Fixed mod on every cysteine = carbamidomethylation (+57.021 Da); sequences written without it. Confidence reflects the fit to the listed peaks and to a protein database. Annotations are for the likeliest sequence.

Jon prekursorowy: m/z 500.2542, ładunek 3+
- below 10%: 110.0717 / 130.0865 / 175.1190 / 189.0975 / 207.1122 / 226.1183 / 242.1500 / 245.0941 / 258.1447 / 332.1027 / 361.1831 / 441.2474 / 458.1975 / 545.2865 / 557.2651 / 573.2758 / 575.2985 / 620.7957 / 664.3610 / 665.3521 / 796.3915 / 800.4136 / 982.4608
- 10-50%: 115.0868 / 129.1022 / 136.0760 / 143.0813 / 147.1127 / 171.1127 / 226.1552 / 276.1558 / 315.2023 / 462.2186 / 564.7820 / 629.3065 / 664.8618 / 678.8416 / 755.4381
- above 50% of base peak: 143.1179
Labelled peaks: y1 +K 147.11, y2 +E 276.16, y4 +GE 462.22, y5 +I 575.30, y7 +PQ 800.41, y10(2+) +GRD 564.78, y11(2+) +E 629.31, y12(2+) +V 678.84, b2 +AA 143.08, b3 +V 242.15, b8 796.39, y1-18 129.10, y1-17 130.09, y2-18 258.14, y11-17(2+) 620.80, a2 115.09, int(EGRD) 458.20
Assignment: AAVEGRDPQIGEEK
Assignment confidence: high, 99%
Modified residues: none
Elemental formula: C62H103N19O24
Monoisotopic mass: 1497.7423 Da
Bond coverage: 9 of 13
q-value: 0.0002
Protein's organism: Caulobacter vibrioides
Observed mass: 1497.741 Da

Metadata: The biological source of the sample is Caulobacter vibrioides. Sample conditions: strain: NA1000 derivative; material: cells; extract: anti-FLAG co-immunoprecipitation after formaldehyde crosslinking. The sample was digested using trypsin. Acquired on Q Exactive Plus with HCD.